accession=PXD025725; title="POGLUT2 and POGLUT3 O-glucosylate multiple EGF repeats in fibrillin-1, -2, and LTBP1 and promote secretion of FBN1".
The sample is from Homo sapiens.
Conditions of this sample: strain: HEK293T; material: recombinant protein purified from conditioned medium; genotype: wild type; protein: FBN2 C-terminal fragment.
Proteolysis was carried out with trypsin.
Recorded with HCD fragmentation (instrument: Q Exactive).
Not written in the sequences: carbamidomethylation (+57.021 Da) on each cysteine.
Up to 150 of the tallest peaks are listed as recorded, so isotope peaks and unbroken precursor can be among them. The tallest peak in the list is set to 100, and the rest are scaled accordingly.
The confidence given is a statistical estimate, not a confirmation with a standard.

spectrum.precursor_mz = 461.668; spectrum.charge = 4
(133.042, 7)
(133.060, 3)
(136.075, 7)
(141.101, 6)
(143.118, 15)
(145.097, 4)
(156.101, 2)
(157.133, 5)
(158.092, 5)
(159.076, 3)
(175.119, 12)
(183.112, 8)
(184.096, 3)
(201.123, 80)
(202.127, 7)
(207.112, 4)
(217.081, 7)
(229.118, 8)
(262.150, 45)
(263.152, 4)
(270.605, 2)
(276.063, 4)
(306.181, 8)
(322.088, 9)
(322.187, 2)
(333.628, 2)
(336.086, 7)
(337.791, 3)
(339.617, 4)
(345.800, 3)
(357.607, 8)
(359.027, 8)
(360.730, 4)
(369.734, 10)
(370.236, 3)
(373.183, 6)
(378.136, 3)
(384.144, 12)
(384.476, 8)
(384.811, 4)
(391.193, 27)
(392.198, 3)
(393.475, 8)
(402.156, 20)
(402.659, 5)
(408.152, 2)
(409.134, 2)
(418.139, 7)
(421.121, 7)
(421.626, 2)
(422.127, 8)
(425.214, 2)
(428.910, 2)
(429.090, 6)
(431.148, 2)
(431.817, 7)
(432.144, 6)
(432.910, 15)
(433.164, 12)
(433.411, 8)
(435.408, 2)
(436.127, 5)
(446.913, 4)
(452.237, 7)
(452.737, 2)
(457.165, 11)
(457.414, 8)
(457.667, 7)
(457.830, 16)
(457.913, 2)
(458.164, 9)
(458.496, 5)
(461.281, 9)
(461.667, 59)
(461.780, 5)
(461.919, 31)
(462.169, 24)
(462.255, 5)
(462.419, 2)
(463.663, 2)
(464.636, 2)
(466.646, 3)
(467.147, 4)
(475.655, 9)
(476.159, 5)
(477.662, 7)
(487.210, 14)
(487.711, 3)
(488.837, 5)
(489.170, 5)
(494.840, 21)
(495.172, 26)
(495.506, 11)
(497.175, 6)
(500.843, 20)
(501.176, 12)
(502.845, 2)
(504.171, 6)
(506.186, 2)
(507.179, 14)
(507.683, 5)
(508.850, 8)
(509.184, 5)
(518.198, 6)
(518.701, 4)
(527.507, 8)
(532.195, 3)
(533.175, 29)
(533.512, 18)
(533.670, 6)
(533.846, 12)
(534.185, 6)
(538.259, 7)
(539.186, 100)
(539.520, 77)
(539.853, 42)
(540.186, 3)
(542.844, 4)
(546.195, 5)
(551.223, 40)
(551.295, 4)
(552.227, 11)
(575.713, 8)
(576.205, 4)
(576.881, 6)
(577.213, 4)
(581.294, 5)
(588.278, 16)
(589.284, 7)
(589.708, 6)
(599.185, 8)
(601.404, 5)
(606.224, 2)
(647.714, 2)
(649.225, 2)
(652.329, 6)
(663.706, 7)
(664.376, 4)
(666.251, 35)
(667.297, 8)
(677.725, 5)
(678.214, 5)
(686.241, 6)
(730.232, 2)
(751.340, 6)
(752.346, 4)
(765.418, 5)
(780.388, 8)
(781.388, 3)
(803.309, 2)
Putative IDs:
1. DLDECAEGLHDCESR, carrying a calcium ion in place of two protons (+37.947 Da) at an undetermined site 90%
Protein: Fibrillin-2 (FBN2, P35556) | Protein's organism: Homo sapiens
Fragment matches:
C(cam) immonium 133.04
y1-NH3 158.09
y1 175.12
a2 201.12
a2+i 202.13
int(ES) 217.08
b2 229.12
y2 262.15
y2+i 263.15
int(DC) 276.06
y5^2 333.63
y3-H2O 373.18
y3 391.19
y3+i 392.20
y6^2 402.16
y6^2+i 402.66
y14^4 432.91
y14^4+i 433.16
y14^4+2i 433.41
prec-H2O^4 457.17
prec-NH3^4 457.41
prec-NH3^4+i 457.67
y11^3 457.83
y11^3+i 458.16
y11^3+2i 458.50
prec^4 461.67
prec^4+i 461.92
prec^4+2i 462.17
prec^4+3i 462.42
y8^2 487.21
y8^2+i 487.71
y12^3 500.84
y12^3+i 501.18
y13^3 539.19
y13^3+i 539.52
y13^3+2i 539.85
y13^3+3i 540.19
y4 551.22
y4+i 552.23
y14^3 576.88
y14^3+i 577.21
b10^2 589.71
y10^2 606.22
y5-NH3 649.23
y5 666.25
y11-NH3^2 677.73
y11^2 686.24
y6 803.31